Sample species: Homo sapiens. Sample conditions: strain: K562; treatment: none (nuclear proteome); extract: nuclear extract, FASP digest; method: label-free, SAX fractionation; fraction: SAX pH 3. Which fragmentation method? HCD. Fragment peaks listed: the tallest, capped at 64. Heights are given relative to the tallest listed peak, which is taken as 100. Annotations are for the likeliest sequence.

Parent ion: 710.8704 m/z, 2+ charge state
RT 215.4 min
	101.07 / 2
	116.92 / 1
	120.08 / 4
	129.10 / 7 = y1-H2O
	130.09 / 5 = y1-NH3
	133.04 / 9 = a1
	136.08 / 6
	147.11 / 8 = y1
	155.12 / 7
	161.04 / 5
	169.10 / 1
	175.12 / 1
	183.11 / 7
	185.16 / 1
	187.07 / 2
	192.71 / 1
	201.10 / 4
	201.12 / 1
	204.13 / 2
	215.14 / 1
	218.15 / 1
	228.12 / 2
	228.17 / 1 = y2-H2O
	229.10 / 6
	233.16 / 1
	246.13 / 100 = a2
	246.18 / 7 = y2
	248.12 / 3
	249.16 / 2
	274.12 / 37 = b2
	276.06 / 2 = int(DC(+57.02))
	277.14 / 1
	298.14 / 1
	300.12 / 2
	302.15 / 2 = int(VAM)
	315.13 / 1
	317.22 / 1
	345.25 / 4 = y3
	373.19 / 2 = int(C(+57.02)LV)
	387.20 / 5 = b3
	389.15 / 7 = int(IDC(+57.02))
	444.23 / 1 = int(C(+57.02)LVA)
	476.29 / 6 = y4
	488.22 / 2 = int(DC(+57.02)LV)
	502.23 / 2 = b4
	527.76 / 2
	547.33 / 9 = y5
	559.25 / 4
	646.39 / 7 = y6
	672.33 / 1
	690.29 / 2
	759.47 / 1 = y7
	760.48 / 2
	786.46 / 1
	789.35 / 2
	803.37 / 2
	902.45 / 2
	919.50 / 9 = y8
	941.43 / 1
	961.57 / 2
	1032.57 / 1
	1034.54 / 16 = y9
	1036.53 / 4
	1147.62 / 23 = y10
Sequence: C(+57.02)IIDC(+57.02)LVAMVVK, 0.99
PTMs: carbamidomethylation on C1 and carbamidomethylation on C5; Elemental formula: C61H109N15O17S3; Intensity explained: 74%; Bond coverage: 10 of 11; Residues the ladder does not order: C1-I2